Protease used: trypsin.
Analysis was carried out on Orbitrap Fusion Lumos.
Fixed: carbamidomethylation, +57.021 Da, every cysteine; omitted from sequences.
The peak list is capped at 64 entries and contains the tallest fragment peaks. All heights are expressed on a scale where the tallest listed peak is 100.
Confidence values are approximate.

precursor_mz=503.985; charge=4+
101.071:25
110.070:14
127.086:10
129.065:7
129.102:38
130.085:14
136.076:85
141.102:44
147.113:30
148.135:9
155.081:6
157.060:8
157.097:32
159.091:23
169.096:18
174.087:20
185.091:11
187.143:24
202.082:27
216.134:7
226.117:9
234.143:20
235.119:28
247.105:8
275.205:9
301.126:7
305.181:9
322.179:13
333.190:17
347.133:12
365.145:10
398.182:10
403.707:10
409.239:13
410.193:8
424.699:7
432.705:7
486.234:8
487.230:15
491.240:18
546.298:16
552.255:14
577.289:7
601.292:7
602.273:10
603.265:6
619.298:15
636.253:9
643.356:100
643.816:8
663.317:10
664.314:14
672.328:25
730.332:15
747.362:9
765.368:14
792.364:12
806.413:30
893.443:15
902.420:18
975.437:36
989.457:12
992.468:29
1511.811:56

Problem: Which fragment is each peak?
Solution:
- 147.113: y1+ +K
- 234.143: y2+ +S
- 305.181: y3+ +A
- 491.240: y5+ +AD
- 619.298: y6+ +Q
- 747.362: y7+ +Q
- 185.091: b2+ +SP
- 975.437: b9+
- 552.255: b10++ +Q
- 129.102: y1-H2O+
- 130.085: y1-NH3+
- 216.134: y2-H2O+
- 601.292: y6-H2O+
- 602.273: y6-NH3+
- 730.332: y7-NH3+
- 157.097: a2+
- 101.071: immonium Q
- 110.070: immonium H
- 136.076: immonium Y

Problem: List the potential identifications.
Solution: SPPHHSGFQQYQQADASK (99%)

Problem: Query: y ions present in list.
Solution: y1, y2, y3, y5, y6 and y7.

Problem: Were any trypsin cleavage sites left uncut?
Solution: There are none.